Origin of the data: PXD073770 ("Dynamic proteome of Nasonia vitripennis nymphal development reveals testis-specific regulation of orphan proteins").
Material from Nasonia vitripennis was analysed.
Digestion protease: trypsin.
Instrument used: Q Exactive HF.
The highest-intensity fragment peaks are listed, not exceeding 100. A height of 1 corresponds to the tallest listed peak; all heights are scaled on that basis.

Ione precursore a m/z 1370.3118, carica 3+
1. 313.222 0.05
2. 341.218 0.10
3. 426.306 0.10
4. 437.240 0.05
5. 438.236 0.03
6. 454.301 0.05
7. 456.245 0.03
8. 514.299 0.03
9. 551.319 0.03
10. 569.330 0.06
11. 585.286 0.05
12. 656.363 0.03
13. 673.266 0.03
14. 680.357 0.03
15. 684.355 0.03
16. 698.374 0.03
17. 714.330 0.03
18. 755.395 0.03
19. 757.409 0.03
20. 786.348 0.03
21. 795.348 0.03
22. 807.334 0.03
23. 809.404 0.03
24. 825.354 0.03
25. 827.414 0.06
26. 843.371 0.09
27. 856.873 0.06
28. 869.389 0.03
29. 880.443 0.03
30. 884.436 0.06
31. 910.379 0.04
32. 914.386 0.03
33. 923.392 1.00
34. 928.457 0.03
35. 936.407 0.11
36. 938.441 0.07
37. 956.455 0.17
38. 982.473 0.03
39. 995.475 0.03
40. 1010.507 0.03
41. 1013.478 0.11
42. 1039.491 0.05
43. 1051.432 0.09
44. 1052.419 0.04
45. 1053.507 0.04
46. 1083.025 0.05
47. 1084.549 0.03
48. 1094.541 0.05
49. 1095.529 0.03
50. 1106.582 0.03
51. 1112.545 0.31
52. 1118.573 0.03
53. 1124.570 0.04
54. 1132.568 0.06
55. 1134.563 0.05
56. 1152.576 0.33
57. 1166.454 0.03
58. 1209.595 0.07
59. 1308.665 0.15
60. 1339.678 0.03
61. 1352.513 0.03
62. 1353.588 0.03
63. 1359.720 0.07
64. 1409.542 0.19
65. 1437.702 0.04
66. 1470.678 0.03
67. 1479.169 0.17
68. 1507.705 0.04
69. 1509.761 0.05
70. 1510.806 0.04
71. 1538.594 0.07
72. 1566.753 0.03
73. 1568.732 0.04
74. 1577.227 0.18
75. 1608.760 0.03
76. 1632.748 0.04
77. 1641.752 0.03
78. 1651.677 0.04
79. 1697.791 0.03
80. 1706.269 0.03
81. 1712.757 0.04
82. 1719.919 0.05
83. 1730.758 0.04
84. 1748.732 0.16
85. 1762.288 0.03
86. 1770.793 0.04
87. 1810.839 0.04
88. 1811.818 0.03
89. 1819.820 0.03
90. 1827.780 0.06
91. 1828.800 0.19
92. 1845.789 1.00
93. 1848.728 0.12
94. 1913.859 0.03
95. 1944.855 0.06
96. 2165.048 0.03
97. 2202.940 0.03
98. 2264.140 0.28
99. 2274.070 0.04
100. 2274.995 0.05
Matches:
1. LGLGIDEEEPVPEETKVAEEVPPLEGGEDDASRMEEVD - 90%
Formula: C173H274N42O71S | Bonds covered: 21 of 37 | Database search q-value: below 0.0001 | From protein: Heat shock protein 83 (A0A7M7GKI1) | Species: Nasonia vitripennis | Measured neutral mass: 4107.914 Da | Order taken from the database: L1-G4, P12-E14, K16-A18, G27-E28, A31-D38
Ion assignments:
313.22	a4
341.22	b4
426.31	a5
437.24	int(PPLE)
454.30	b5
551.32	b6-18
569.33	b6
585.29	int(PEETK)
680.36	b7-18
684.36	int(PEETKV)
698.37	b7
809.40	b8-18
827.41	b8
914.39	y17-18^2
923.39	y17^2
928.46	a9
936.41	y8
938.44	b9-18
956.46	b9
1051.43	y9
1053.51	b10
1083.03	b20^2
1132.57	b21^2
1134.56	b11-18
1152.58	b11
1166.45	y10
1352.51	y12
1409.54	y13
1479.17	y27^2
1507.71	b14
1538.59	y14
1568.73	y29-17^2
1577.23	y29^2
1608.76	b15
1632.75	y30-18^2
1641.75	y30^2
1651.68	y15
1706.27	y31^2
1748.73	y16
1762.29	y32-17^2
1770.79	y32^2
1827.78	y17-18
1845.79	y17
1944.86	y18
2165.05	b20
2202.94	y20
2264.14	b21